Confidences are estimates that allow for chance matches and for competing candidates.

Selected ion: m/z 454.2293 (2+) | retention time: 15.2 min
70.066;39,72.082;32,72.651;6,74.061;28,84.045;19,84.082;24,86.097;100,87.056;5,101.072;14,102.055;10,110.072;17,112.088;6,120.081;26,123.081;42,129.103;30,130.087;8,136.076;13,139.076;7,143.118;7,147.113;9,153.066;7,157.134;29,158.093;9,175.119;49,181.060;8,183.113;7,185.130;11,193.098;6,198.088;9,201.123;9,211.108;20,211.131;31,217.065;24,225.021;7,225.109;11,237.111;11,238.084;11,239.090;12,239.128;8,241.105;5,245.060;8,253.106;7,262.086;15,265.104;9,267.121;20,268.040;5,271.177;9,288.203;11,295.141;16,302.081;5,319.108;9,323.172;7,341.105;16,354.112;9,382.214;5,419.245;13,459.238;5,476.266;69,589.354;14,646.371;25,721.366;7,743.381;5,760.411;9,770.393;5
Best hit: M(ox)NGLGMIR [very strong, 99%]
Modifications: oxidation on M1 | Elemental formula: C36H66N12O11S2 | Monoisotopic mass: 906.4415 Da | Mass error: +2.8 ppm | Matched intensity: 36% | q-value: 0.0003 | From protein: Putative Type IV pili biogenesis protein PilQ (NITMOv2_1246, A0A0K2G9X9) | Protein positions: 291-298 | Order taken from the database: none
Peak annotations: 86.097 is immonium L/I, 87.056 is immonium N, 112.088 is immonium R-NH3, 158.093 is y1-NH3, 175.119 is y1, 198.088 is b2-CH4SO, 245.060 is b2-NH3, 262.086 is b2, 271.177 is y2-NH3, 288.203 is y2, 302.081 is b3-NH3, 319.108 is b3, 419.245 is y3, 459.238 is y4-NH3, 476.266 is y4, 589.354 is y5, 646.371 is y6, 743.381 is y7-NH3, 760.411 is y7

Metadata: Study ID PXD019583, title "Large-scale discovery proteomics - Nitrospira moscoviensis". organism=Nitrospira moscoviensis. Protease for the digest: trypsin. These spectra were measured on Q Exactive.